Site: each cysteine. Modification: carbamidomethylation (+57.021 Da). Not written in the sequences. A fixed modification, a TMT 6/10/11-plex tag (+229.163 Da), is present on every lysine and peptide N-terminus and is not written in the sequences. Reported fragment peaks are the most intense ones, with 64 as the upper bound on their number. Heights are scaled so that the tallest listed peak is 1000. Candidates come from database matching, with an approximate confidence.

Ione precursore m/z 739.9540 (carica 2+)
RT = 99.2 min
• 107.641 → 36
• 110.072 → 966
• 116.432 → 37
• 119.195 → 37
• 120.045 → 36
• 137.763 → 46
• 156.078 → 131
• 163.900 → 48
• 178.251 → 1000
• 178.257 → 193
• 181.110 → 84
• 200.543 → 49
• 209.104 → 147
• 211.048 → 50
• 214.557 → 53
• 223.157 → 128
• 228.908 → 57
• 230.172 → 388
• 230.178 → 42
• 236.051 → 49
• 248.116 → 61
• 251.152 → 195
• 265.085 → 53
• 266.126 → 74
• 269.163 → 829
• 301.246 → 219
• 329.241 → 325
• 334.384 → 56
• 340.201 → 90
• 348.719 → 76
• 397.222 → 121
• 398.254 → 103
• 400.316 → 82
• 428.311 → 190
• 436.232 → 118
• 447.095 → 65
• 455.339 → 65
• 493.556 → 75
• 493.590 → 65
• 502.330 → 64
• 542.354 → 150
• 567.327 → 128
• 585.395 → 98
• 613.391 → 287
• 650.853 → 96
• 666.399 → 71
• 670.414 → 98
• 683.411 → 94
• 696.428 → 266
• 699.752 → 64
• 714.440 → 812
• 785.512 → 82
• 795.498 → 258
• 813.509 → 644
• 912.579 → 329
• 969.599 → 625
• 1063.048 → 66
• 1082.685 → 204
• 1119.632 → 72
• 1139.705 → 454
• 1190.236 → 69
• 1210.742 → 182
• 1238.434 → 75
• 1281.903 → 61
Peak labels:
269.16  y2+
340.20  y3+
397.22  y4+
567.33  y6+
666.40  y7+
329.24  b1+
428.31  b2+
542.35  b4+
613.39  b5+
714.44  b6+
813.51  b7+
912.58  b8+
969.60  b9+
1082.69  b10+
1139.71  b11+
1210.74  b12+
251.15  y2-H2O+
696.43  b6-H2O+
795.50  b7-H2O+
301.25  a1+
400.32  a2+
585.40  a5+
785.51  a7+
181.11  int AH-CO
209.10  int AH
266.13  int GAH
110.07  Imm-H
230.17  whole tag
Candidate: VVGGATVVGLGAHL [0.99]
Elemental formula: C64[13C]4H116N17[15N]O18; Calculated mass: 1477.8820 Da; Mass error: +7.8 ppm; Bond coverage: 11 of 13; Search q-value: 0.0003; Protein: Hydrogenase (NiFe) small subunit HydA (Dhaf_2743, B8FWF7); Position in protein: 329-342; Taxon: Desulfitobacterium hafniense; Order not fixed by the main ion series: H13-L14

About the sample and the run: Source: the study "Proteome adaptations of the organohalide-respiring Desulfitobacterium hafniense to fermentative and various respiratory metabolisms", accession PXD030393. The sample comes from Desulfitobacterium hafniense DCB-2. Recorded for this sample: strain: DCB-2; material: cells; extract: OFF-Gel peptide fraction; fraction: 10. Protease for the digest: trypsin. Setup: Orbitrap Fusion Lumos, HCD.